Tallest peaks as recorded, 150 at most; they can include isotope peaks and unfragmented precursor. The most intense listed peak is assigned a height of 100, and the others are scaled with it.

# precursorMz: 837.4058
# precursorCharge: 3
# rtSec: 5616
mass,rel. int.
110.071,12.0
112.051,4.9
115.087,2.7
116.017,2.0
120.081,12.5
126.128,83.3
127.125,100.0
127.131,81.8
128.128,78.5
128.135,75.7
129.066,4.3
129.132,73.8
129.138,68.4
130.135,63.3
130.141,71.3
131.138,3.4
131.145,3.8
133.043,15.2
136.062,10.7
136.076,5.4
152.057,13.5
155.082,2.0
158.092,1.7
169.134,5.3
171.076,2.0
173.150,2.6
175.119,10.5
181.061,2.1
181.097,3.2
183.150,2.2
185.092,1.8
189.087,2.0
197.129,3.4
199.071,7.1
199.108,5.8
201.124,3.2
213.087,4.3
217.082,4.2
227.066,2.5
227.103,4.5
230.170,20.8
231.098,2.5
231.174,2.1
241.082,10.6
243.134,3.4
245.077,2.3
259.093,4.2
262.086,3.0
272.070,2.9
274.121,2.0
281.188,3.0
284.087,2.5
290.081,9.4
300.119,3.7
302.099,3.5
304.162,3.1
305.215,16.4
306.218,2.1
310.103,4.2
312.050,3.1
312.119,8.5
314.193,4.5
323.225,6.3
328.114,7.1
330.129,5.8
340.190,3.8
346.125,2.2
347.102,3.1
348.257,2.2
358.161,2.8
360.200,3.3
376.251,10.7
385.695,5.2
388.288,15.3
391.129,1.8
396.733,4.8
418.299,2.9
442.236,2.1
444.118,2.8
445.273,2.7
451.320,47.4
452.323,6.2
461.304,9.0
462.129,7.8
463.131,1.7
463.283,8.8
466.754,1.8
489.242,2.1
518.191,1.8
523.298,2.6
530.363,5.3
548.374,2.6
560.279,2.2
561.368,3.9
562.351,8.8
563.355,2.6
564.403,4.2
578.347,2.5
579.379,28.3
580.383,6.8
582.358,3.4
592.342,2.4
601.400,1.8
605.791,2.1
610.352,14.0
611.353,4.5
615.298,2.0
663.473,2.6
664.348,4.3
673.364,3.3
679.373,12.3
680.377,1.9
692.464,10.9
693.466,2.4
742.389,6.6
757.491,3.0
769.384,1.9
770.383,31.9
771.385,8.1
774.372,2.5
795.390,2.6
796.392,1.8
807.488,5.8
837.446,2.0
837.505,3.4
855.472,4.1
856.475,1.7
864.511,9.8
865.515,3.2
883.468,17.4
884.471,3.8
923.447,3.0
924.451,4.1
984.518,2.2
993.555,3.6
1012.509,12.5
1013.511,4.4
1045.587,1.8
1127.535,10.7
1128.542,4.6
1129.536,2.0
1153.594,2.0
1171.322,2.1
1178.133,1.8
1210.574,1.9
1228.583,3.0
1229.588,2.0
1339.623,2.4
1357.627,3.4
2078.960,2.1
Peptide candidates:
1. (tmtpro)-ASFC(cam)LEDTEC(cam)EGDIQK(tmtpro) (firm)
Modified residues: a TMTpro tag on the N-terminus, carbamidomethylation on C4, carbamidomethylation on C10 and a TMTpro tag on K16
Chemical formula: C93[13C]14H170N22[15N]4O38S2
Explained intensity: 75%
Cleavages seen: 15 of 15
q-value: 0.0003
Protein: Lysyl oxidase homolog 2 (LOXL2, Q9Y4K0)
Location: 654-669
Organism: Homo sapiens
Neutral mass: 2509.196 Da
Marked peaks:
451.320 y1
579.379 y2
692.464 y3
807.488 y4
864.511 y5
993.555 y6
1153.594 y7
376.251 b1
463.283 b2
610.352 b3
770.383 b4
883.468 b5
1012.509 b6
1127.535 b7
1228.583 b8
1357.627 b9
561.368 y2-18
562.351 y2-17
445.273 b2-18
592.342 b3-18
1210.574 b8-18
1339.623 b9-18
348.257 a1
582.358 a3
742.389 a4
855.472 a5
984.518 a6
284.087 int. EGD-18
302.099 int. EGD
328.114 int. EDT-18
346.125 int. EDT
347.102 int. C(cam)EG
358.161 int. LED
391.129 int. TEC(cam)
462.129 int. C(cam)EGD
518.191 int. C(cam)LED
120.081 immonium F
133.043 immonium C(cam)
305.215 whole tag
126.128 tag reporter
127.125 tag reporter
127.131 tag reporter
128.128 tag reporter
128.135 tag reporter
129.132 tag reporter
129.138 tag reporter
130.135 tag reporter
130.141 tag reporter
131.138 tag reporter
131.145 tag reporter
306.218 whole tag iso1
452.323 y1 iso1
463.131 int. C(cam)EGD iso1
563.355 y2-17 iso1
580.383 y2 iso1
611.353 b3 iso1
693.466 y3 iso1
771.385 b4 iso1
856.475 a5 iso1
865.515 y5 iso1
884.471 b5 iso1
1013.511 b6 iso1
1128.542 b7 iso1
1129.536 b7 iso2
1229.588 b8 iso1

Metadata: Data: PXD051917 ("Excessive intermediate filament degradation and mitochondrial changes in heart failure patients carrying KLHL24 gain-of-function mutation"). Sample from Homo sapiens. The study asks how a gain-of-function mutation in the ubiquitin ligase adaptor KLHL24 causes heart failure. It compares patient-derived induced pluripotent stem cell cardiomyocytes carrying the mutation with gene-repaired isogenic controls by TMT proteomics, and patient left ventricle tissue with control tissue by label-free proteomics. Digestion: trypsin. Fragmentation was carried out by HCD, with Orbitrap Exploris 480 as the instrument.